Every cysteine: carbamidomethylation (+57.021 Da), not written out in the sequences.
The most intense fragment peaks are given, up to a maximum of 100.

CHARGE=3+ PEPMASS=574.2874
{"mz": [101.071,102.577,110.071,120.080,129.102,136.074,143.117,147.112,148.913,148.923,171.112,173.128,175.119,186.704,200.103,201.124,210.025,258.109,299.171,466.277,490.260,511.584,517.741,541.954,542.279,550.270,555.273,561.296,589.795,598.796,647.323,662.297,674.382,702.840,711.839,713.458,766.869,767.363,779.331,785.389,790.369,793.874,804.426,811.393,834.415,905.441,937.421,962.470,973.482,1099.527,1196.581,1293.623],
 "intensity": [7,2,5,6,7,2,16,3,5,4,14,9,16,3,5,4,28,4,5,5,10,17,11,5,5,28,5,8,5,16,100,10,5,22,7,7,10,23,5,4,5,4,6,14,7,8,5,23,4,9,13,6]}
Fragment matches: 175.119 -> y_1, 490.260 -> y_4, 561.296 -> y_5, 674.382 -> y_6, 834.415 -> y_7, 905.441 -> y_8, 962.470 -> y_9, 1099.527 -> y_10, 550.270 -> y_10 2+, 1196.581 -> y_11, 598.796 -> y_11 2+, 1293.623 -> y_12, 647.323 -> y_12 2+, 711.839 -> y_13 2+, 811.393 -> y_15 2+, 171.112 -> b_2, 299.171 -> b_3, 589.795 -> y_11-H2O 2+, 702.840 -> y_13-H2O 2+, 766.869 -> y_14-H2O 2+, 767.363 -> y_14-NH3 2+, 143.117 -> a_2, 173.128 -> internal LS-CO, 200.103 -> internal AQ, 201.124 -> internal LS, 258.109 -> internal QE, 101.071 -> imm. Q, 110.071 -> imm. H
Best candidate: VAQEPPHGACLALSDR, 99%
Theoretical neutral mass: 1719.8363 Da | Matched intensity: 72% | Backbone bonds with an ion: 13 of 15 | Organism: Toxoplasma gondii | Neutral mass: 1719.840 Da

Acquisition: The sample is from Toxoplasma gondii ME49. Sample details: strain: ME49; extract: in-gel tryptic digest. The peptides come from proteins digested with trypsin. Acquisition was done on Orbitrap Eclipse.